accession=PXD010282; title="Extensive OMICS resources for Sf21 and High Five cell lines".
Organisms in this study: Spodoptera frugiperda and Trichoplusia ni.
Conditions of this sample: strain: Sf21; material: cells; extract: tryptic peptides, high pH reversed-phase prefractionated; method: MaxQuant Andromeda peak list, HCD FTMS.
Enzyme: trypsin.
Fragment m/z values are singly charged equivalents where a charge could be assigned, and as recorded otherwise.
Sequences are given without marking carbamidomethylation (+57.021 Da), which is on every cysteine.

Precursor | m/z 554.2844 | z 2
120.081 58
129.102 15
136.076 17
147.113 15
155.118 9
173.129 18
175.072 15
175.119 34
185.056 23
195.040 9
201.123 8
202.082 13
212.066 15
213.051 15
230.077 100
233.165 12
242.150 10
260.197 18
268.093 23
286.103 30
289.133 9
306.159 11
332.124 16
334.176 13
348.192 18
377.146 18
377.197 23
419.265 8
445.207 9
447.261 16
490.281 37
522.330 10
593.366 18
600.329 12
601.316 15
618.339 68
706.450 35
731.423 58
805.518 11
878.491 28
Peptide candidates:
1. DNFLQLAMR, 0.99
PTMs: none; Theoretical neutral mass: 1106.5543 Da; Bonds covered: 7 of 8; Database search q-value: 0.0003; Order taken from the database: D1-N2
Assignments:
imm(F)	120.081
y1	175.119
a2	202.082
b2-18	212.066
b2-17	213.051
b2	230.077
internal-LQ	242.150
y2-17	289.133
y2	306.159
b3	377.146
y3	377.197
y4	490.281
y5-17	601.316
y5	618.339
y6	731.423
y7	878.491